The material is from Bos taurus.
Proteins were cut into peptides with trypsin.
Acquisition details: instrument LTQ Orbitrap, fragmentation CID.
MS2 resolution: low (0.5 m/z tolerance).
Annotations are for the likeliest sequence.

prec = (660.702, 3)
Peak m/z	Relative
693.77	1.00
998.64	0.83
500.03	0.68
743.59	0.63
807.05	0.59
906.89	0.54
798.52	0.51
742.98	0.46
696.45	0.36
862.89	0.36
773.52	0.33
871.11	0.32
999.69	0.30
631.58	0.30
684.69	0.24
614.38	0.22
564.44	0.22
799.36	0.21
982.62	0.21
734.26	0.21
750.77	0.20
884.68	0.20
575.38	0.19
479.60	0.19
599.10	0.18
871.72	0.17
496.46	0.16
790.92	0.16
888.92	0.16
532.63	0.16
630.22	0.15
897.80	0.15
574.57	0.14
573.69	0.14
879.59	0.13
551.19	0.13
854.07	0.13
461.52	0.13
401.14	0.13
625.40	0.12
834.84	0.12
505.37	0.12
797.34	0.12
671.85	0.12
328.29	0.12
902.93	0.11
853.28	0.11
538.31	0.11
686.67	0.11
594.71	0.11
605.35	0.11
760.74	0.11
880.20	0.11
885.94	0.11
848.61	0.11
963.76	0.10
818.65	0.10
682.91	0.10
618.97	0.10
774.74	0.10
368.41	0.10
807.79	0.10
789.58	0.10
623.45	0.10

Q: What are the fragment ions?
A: y5+ 461.52; y6+ 574.57; y8+ 773.52; y10+ 998.64; y10++ 500.03; y12++ 614.38; y14++ 693.77; y15++ 742.98; y16++ 807.05; y17++ 871.11; y18++ 906.89; b10+ 982.62; b15++ 760.74; y10+ iso1 999.69

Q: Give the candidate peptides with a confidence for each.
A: APAQQVGTTKPQAQLSGLGK, almost certain